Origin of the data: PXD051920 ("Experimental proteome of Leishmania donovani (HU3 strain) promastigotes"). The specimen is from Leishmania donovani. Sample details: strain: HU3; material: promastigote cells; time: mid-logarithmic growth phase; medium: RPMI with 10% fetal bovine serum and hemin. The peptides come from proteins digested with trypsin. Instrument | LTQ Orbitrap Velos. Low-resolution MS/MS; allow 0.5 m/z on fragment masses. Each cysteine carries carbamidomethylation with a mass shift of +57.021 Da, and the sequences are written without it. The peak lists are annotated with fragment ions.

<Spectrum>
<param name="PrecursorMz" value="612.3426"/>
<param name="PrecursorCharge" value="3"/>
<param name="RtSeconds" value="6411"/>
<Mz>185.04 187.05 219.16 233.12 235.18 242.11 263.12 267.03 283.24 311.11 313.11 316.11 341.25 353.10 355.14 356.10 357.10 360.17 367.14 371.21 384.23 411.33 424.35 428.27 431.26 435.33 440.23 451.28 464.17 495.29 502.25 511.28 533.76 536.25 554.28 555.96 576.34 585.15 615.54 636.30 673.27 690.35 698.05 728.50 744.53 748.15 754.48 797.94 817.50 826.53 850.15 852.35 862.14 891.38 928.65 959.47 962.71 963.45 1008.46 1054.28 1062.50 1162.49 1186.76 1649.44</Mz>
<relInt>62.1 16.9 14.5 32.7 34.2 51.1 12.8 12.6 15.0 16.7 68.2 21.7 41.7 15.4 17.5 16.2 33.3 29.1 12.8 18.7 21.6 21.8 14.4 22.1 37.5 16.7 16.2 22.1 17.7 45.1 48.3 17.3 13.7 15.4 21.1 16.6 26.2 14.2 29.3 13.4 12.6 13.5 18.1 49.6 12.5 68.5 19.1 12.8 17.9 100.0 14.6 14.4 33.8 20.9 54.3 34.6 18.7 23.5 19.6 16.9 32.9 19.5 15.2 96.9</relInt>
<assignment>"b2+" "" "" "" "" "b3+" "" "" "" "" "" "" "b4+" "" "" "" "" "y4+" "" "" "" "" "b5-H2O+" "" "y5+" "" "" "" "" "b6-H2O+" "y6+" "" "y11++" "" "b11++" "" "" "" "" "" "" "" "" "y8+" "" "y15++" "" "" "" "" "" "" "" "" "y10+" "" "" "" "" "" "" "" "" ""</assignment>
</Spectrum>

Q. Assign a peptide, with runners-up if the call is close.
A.
- IAGVTAEQHEAILAAAAAK	high, 99%

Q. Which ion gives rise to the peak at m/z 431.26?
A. The peak at m/z 431.26 is assigned to y5+, which represents the last 5 residues (AAAAK), charge 1+.

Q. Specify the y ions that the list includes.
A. y4, y5, y6, y8, y10, y11 and y15.

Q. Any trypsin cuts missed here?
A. Count: 0.